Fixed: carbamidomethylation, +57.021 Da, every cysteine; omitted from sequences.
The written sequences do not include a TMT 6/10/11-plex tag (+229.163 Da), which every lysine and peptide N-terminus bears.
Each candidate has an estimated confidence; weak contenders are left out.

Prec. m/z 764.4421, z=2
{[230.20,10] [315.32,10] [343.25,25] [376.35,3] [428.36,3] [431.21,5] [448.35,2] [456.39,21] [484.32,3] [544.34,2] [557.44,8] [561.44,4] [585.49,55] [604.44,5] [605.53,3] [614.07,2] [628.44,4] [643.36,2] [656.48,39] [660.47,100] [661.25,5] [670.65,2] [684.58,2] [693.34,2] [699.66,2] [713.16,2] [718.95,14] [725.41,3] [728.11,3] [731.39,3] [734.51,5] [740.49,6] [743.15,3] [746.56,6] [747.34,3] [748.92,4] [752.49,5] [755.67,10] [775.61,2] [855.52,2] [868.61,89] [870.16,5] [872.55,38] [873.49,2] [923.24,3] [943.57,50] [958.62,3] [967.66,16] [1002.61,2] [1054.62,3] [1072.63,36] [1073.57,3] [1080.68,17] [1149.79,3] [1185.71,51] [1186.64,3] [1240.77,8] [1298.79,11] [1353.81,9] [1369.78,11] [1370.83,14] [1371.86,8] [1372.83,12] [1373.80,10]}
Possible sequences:
1) LLEAPDVLCLR	almost certain
Molecular formula: C65[13C]4H119N16[15N]O19S
Error: +0.2 ppm
Protein's organism: Homo sapiens
Peak annotations:
  448.35 y_3
  561.44 y_4
  660.47 y_5
  775.61 y_6
  872.55 y_7
  943.57 y_8
  1072.63 y_9
  1185.71 y_10
  343.25 b_1
  456.39 b_2
  585.49 b_3
  656.48 b_4
  868.61 b_6
  967.66 b_7
  1080.68 b_8
  1240.77 b_9
  1353.81 b_10
  431.21 y_3-NH3
  544.34 y_4-NH3
  643.36 y_5-NH3
  855.52 y_7-NH3
  1054.62 y_9-H2O
  315.32 a_1
  557.44 a_3
  628.44 a_4
  755.67 precursor-H2O^2
  873.49 y_7 isotope
  1073.57 y_9 isotope
  1186.64 y_10 isotope

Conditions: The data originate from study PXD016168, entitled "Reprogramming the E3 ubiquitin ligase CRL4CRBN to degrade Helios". Organism: Homo sapiens. The sample: run type: fraction series; strain: Jurkat; material: cells; health: T-cell acute lymphoblastic leukemia cell line; time: 4 hours; tmt channels: vehicle (DMSO) x3, ALV1 1 µM, ALV2 1 µM; fraction: 21. The enzyme used for digestion was trypsin. Peptides were fragmented with CID and the spectra were recorded on Orbitrap Fusion Lumos. Fragment tolerance: 0.5 m/z.